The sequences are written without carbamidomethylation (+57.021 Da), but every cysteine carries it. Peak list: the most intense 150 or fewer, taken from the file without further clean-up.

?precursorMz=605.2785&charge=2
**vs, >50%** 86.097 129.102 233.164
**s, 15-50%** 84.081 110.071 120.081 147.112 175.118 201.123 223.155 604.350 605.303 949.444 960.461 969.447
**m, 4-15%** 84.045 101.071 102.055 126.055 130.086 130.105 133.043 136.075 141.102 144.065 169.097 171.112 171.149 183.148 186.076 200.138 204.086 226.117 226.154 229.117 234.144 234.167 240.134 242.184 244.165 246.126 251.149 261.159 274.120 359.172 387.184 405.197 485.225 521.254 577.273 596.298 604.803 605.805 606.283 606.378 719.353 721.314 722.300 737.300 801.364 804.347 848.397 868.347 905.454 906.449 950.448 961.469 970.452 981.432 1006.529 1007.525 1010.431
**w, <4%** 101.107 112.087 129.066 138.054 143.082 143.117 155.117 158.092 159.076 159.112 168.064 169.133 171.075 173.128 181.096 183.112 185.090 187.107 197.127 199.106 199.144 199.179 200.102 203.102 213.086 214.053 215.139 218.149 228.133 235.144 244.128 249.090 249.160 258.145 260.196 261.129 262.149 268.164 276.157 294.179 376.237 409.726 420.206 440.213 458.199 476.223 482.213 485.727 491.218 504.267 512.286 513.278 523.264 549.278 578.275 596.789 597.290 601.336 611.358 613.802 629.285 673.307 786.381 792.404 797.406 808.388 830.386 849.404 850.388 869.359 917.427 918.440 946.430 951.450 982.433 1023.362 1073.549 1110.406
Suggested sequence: DIIM[Oxidation]TCESPK 0.99
Modifications: oxidation on M4
Molecular formula: C49H84N12O19S2
Explained intensity: 31%
Cleavages seen: 5 of 9
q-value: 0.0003
From protein: Ferritin (100116376, A0A7M6UVZ8)
Organism: Nasonia vitripennis
Observed mass: 1208.542 Da
Residues the ladder does not order: D1-I2, T5-S8
Explained peaks:
84.045 → E-H2O immonium
84.081 → K-NH3 immonium
86.097 → L/I immonium
101.107 → K immonium
102.055 → E immonium
129.102 → y1-H2O
130.086 → y1-NH3
130.105 → y1-H2O M+1
133.043 → C(cam) immonium
147.112 → y1
201.123 → a2
226.154 → y2-H2O
229.117 → b2
244.165 → y2
482.213 → y8-H2O++
491.218 → y8++
721.314 → y6
804.347 → y7-CH4SO
868.347 → y7
981.432 → y8
982.433 → y8 M+1
Probable co-eluting peptide: FITENTVEEK, 2+, precursor 605.30. Ions: b2 261.159, y3 405.197, y4 504.267, y6 719.353, y7 848.397, y8 949.444

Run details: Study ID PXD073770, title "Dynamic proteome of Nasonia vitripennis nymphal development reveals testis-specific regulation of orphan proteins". The biological material was derived from Nasonia vitripennis. Proteins were cut into peptides with trypsin. Instrument used: Q Exactive HF.